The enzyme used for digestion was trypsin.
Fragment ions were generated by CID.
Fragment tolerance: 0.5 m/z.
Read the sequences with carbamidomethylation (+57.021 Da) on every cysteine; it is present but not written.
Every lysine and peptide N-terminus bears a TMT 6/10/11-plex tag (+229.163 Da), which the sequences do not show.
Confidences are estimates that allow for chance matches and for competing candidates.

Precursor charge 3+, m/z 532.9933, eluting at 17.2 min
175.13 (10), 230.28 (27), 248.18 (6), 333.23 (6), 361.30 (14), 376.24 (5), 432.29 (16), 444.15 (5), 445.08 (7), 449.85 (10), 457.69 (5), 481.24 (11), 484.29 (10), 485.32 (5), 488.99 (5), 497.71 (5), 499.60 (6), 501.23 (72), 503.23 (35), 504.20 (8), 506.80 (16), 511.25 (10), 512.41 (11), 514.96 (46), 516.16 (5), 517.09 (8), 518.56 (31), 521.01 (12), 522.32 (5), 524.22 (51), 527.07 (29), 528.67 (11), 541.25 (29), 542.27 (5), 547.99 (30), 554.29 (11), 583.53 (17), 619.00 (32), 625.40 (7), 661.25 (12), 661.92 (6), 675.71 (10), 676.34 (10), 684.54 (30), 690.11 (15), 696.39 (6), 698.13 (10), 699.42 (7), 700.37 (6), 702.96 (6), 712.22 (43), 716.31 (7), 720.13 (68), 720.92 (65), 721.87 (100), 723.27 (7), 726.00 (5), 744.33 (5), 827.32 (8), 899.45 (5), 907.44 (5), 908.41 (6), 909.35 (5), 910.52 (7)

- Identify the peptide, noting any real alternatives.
  MAAPVKPPATR
Estimated confidence: 99%

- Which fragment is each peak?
  712.22 -> b10²⁺ | 503.23 -> b3 | 619.00 -> y10²⁺ | 547.99 -> y8²⁺ | 541.25 -> y5 | 527.07 -> prec-H2O³⁺ | 583.53 -> y9²⁺ | 432.29 -> b2 | 361.30 -> b1 | 661.25 -> b9²⁺ | 528.67 -> b6²⁺ | 175.13 -> y1 | 449.85 -> y6²⁺ | 504.20 -> b3 13C | 699.42 -> b5 | 499.60 -> y7²⁺ | 542.27 -> y5 13C | 444.15 -> y4